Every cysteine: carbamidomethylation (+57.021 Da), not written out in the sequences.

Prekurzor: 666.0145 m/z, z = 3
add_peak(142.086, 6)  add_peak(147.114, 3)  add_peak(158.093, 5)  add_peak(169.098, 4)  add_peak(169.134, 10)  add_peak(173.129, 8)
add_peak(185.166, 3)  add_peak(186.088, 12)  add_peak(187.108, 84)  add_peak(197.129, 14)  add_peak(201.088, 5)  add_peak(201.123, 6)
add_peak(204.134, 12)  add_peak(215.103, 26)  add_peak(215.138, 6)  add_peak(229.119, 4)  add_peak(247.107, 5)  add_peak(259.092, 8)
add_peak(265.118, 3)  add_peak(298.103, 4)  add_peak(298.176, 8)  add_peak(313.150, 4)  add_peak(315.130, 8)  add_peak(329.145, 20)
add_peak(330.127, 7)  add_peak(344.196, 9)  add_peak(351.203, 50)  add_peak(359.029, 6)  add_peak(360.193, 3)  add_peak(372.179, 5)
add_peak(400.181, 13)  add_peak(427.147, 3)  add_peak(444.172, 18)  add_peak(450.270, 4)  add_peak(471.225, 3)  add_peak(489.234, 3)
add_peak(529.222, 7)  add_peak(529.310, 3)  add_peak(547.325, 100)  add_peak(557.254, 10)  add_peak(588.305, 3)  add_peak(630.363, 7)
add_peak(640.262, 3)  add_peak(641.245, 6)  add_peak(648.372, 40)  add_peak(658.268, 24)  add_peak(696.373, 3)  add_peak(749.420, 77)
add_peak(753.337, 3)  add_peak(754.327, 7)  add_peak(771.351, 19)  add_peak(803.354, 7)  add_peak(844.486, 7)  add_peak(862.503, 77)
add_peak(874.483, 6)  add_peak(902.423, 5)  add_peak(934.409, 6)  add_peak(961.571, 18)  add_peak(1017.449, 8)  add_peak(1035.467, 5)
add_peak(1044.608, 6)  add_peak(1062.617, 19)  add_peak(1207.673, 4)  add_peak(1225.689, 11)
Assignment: DVNAEEIYTVLTTPVFGK
Est. probability: 0.99
Next best: -
Mods: none
Theoretical neutral mass: 1995.0201 Da
Precursor error: +0.8 ppm
Explained intensity: 91%
Bond coverage: 16 of 17
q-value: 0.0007
From protein: Eburicol 14-alpha-demethylase (SMACR_05737, A0A8S8ZRW9)
Precursor neutral mass: 1995.022 Da
Order not shown by the fragments: D1-V2
Interpreted peaks: 547.325 -> y5; 187.108 -> a2; 749.420 -> y7; 862.503 -> y8; 351.203 -> y3; 648.372 -> y6; 215.103 -> b2; 658.268 -> b6; 329.145 -> b3; 771.351 -> b7; 1062.617 -> y10; 444.172 -> internal NAEE; 961.571 -> y9; 197.129 -> internal PV; 400.181 -> b4; 186.088 -> internal NA; 204.134 -> y2; 1225.689 -> y11; 169.134 -> internal PV-28; 344.196 -> internal PVF; 259.092 -> internal EE; 298.176 -> internal TPV; 315.130 -> internal NAE; 1017.449 -> b9-18; 173.129 -> internal TV-28; 330.127 -> internal AEE; 844.486 -> y8-18; 754.327 -> b7-17; 630.363 -> y6-18; 529.222 -> b5; 201.123 -> internal TV; 641.245 -> b6-17; 934.409 -> b8; 215.138 -> internal LT; 1044.608 -> y10-18; 247.107 -> internal YT-18; 201.088 -> internal AE; 158.093 -> internal NA-28; 372.179 -> internal EEI; 1035.467 -> b9; 1207.673 -> y11-18; 450.270 -> y4; 753.337 -> b7-18; 640.262 -> b6-18; 265.118 -> internal YT; 147.114 -> y1

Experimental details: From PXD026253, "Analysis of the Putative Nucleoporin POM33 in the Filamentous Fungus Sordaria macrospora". This one is from Sordaria macrospora. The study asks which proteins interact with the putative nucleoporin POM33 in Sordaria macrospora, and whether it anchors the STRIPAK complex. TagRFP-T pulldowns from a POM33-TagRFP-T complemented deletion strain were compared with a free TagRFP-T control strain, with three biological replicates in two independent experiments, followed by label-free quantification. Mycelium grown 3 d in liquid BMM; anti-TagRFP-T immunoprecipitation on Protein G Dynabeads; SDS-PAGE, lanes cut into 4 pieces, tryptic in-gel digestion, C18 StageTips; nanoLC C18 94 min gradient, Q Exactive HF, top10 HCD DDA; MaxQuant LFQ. The sample: material: mycelium; medium: biomalt maize medium (BMM), liquid; time: 3 days growth; extract: anti-TagRFP-T pulldown, in-gel tryptic digest. Proteolytic enzyme: trypsin. Measurements were performed with Q Exactive HF as the instrument. Note that fragments of known charge are reported as if singly charged.